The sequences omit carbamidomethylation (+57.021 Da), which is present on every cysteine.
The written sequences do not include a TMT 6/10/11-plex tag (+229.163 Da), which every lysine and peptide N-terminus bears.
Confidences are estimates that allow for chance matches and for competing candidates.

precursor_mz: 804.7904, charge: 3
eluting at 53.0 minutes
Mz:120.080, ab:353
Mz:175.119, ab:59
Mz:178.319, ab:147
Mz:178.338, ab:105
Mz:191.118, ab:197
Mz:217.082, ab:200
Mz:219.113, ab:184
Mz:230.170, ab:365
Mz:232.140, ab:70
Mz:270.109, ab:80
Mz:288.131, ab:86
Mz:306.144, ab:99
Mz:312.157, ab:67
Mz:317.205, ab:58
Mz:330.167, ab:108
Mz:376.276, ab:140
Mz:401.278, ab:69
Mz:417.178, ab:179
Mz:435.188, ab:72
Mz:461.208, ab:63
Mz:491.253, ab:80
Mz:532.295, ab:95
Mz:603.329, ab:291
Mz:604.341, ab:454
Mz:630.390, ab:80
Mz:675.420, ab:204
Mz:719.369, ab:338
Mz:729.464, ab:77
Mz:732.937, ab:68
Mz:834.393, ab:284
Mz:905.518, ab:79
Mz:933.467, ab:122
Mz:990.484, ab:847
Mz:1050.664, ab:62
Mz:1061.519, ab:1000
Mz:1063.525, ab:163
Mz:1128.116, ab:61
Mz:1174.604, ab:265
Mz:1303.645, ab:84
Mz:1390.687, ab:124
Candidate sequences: {"STGGAPTFN(+0.98)VTVTKTDK": 0.90}
Molecular formula: C98[13C]12H181N22[15N]3O34
Calculated monoisotopic mass: 2411.3516 Da
Mass error: -0.9 ppm
Share of listed intensity explained: 25%
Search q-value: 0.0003
Protein: Profilin-1 (PFN1, P07737)
Residues: 92-108
Protein's organism: Homo sapiens
Observed mass: 2411.349 Da
Assigned peaks:
- cleaved tag, 230.17
- immonium F, 120.08
- b5, 603.33
- y8++, 675.42
- b9, 1063.53
- y1, 376.28
- b4, 532.30
- y12++, 905.52
- y9++, 732.94
- y5, 1050.66
- b1, 317.21

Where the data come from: Organism(s): Homo sapiens. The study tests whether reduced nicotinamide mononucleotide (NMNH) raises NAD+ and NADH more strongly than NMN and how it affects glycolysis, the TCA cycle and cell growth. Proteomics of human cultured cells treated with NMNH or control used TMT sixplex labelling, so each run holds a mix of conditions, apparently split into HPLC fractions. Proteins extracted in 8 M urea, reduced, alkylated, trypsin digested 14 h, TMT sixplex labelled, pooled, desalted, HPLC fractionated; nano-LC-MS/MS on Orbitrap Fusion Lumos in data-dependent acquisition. Proteins were subjected to digestion with trypsin. Which instrument and fragmentation? Orbitrap Fusion Lumos and HCD.